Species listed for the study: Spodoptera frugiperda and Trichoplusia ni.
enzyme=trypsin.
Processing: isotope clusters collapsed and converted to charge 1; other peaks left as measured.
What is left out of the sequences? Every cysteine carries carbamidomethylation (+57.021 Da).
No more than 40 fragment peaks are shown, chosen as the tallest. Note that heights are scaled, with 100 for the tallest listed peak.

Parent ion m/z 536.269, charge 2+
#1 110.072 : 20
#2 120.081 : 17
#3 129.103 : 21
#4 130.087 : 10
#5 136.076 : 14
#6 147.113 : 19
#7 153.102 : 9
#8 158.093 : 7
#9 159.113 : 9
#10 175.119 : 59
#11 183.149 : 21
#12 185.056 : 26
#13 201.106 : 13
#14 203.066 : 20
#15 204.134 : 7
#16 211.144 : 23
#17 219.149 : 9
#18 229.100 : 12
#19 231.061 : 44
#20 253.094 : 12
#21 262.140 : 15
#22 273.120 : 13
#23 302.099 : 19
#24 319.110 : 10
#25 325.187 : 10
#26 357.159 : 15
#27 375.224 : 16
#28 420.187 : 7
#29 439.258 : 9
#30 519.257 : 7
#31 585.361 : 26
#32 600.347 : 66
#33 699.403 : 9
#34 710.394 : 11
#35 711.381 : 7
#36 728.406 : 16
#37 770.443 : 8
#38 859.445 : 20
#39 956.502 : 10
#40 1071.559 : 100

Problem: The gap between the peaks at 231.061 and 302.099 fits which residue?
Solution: The residue mass of alanine (A) is 71.037, which matches the gap of 71.038.

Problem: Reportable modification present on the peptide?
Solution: None to report.

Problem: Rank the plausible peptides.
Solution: DDAANPIIDK, 99%

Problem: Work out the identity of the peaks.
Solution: 129.103: y1-H2O; 130.087: y1-NH3; 147.113: y1; 203.066: a2; 231.061: b2; 262.140: y2; 302.099: b3; 325.187: internal-NPI; 375.224: y3; 439.258: internal-PIID; 585.361: y5; 699.403: y6; 770.443: y7; 956.502: y9

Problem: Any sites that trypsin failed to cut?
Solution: None.

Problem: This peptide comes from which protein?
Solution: SFRICE_003270 (SFRICE_003270, A0A2H1VJU1, Spodoptera frugiperda), residues 1362 to 1371; the same sequence is also encoded elsewhere (other genes: 1).

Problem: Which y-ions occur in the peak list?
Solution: y1, y2, y3, y5, y6, y7 and y9.

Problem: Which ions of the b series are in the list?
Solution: b2 and b3.